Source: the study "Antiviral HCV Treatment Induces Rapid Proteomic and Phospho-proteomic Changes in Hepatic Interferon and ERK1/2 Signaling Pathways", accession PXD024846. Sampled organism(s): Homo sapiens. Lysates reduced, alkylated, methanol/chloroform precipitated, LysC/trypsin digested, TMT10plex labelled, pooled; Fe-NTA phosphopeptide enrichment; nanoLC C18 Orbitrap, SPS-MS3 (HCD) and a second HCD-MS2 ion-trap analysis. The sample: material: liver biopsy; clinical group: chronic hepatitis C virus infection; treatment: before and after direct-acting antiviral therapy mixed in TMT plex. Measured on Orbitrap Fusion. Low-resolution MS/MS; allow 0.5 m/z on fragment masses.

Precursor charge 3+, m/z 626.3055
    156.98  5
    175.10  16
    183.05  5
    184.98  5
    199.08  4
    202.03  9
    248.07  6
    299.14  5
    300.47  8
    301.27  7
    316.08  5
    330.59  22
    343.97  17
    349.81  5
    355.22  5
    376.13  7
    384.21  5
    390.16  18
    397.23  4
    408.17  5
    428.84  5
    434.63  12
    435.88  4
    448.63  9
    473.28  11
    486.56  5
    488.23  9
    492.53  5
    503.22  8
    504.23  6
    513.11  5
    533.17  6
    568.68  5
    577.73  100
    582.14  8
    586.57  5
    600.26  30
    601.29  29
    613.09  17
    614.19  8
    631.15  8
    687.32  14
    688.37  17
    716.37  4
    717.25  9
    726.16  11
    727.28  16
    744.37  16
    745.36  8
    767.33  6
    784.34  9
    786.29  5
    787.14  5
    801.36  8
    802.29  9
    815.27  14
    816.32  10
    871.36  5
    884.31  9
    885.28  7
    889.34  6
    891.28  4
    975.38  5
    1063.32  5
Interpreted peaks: 175.10 -> y1; 390.16 -> y3; 397.23 -> b1; 488.23 -> y9(2+); 503.22 -> y4; 533.17 -> b3-98; 600.26 -> y5; 631.15 -> b3; 687.32 -> y6; 744.37 -> b4 or b12(2+); 784.34 -> y7-17; 801.36 -> y7; 815.27 -> b5; 816.32 -> b5 iso1; 871.36 -> y8-17; 884.31 -> b6-18; 975.38 -> y9
Top candidate: (+229.16)-S(+79.97)FSLASSSNSPISQR
Confidence in the match: secure
Runners-up: none
Modified residues: a TMT 6/10/11-plex tag on the N-terminus and phosphorylation on S1 | Theoretical neutral mass: 1875.8931 Da | Mass error: +0.9 ppm | Protein's organism: Homo sapiens | Measured neutral mass: 1875.895 Da